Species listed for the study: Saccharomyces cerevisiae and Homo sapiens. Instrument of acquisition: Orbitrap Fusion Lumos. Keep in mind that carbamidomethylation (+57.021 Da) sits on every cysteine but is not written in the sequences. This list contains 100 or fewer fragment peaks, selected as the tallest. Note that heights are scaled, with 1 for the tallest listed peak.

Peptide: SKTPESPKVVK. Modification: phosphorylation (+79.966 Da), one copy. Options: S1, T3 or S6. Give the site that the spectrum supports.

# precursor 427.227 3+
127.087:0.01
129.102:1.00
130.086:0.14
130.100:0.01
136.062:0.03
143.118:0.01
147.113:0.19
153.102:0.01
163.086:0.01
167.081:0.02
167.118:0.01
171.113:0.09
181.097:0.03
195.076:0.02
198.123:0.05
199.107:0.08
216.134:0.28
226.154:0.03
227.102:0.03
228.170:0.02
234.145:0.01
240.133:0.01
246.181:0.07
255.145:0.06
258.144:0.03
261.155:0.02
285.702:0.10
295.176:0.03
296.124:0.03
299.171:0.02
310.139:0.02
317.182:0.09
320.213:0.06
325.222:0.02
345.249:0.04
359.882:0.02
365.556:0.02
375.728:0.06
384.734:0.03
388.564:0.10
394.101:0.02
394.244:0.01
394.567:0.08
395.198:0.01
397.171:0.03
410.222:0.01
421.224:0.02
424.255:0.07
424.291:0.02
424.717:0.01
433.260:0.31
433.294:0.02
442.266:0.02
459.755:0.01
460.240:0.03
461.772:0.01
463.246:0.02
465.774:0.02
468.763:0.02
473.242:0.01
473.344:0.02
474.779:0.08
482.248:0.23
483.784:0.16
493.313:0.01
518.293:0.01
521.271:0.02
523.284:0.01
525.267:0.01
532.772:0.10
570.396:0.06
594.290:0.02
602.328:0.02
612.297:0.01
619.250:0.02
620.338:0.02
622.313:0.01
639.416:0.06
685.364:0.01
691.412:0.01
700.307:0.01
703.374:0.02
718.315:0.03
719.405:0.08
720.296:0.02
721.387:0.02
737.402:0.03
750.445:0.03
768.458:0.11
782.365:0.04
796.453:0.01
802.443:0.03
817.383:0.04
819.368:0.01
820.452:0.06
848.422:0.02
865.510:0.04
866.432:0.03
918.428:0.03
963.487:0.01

The ion evidence from b3+ at 317.182, y8++ at 482.248 and y7+ at 866.432 matches a modified S6 and not a modification on T3. Evidence: b2+ at 216.134, y8++ at 482.248 and y9++ at 532.772. Fits S6. Does not fit S1. The site is S6: SKTPES(ph)PKVVK.

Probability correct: 99%
Peak annotations: 129.102 = y1-H2O+; 130.086 = y1-NH3+; 147.113 = y1+; 198.123 = b2-H2O+; 199.107 = b2-NH3+; 216.134 = b2+; 226.154 = internal PK; 227.102 = internal PE; 228.170 = y2-H2O+; 246.181 = y2+; 285.702 = y5++; 299.171 = b3-H2O+; 317.182 = b3+; 320.213 = y6-H3PO4++; 325.222 = internal PKV; 345.249 = y3+; 384.734 = y7-H3PO4++; 394.101 = internal PES(ph); 394.567 = prec-H3PO4+++; 421.224 = prec-H2O+++; 424.291 = internal PKVV; 424.717 = y7-H2O++; 433.260 = y8-H3PO4++; 468.763 = b9-H3PO4++; 473.242 = y8-H2O++; 473.344 = y4+; 482.248 = y8++; 483.784 = y9-H3PO4++; 518.293 = b10-H3PO4++; 525.267 = b5-H2O+; 532.772 = y9++; 570.396 = y5+; 612.297 = b6-H3PO4+; 619.250 = internal PES(ph)PK; 639.416 = y6-H3PO4+; 718.315 = internal PES(ph)PKV; 768.458 = y7-H3PO4+; 848.422 = y7-H2O+; 865.510 = y8-H3PO4+; 866.432 = y7+; 963.487 = y8+